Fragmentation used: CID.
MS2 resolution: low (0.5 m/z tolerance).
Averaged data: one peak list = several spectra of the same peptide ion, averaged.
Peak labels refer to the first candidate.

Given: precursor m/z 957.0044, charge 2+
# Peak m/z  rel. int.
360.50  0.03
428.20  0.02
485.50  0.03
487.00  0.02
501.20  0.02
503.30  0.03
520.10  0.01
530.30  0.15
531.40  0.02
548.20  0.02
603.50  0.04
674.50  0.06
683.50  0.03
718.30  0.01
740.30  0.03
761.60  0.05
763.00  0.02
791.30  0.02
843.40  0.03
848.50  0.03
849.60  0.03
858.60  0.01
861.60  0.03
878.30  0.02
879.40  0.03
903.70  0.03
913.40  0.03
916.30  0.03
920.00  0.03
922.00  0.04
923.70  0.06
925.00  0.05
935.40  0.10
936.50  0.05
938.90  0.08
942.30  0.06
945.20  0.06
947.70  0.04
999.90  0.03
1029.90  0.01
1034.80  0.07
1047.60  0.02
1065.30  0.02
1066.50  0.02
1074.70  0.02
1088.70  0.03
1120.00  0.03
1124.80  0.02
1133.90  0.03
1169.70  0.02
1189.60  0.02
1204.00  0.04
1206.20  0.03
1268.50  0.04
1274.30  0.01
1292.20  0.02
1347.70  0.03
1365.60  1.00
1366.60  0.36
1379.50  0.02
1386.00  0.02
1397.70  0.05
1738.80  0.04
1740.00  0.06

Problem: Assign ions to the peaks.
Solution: y13 1365.60; y13 iso1 1366.60; b5-H2O 530.30; y9 935.40; y6 674.50; b17 iso1 1740.00; y7 761.60; b14 1397.70; y9 iso1 936.50; b17 1738.80; y5 603.50; y13-H2O 1347.70; y8 848.50; b8-H2O 861.60; y13++ 683.50; b8 879.40; b5 548.20; b10-H2O 1047.60; b5-H2O iso1 531.40

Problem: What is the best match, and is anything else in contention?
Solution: GIYTIPSFVSSSASDLIR, 99%

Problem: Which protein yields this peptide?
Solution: Protein kinase domain-containing protein ppk9 (ppk9, O13945), residues 235 to 252.

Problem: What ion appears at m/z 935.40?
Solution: The identity of the m/z 935.40 peak is y9: the last 9 residues (SSSASDLIR), charge 1+.

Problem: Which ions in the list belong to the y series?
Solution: y5, y6, y7, y8, y9 and y13.

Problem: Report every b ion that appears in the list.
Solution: b5, b8, b14 and b17.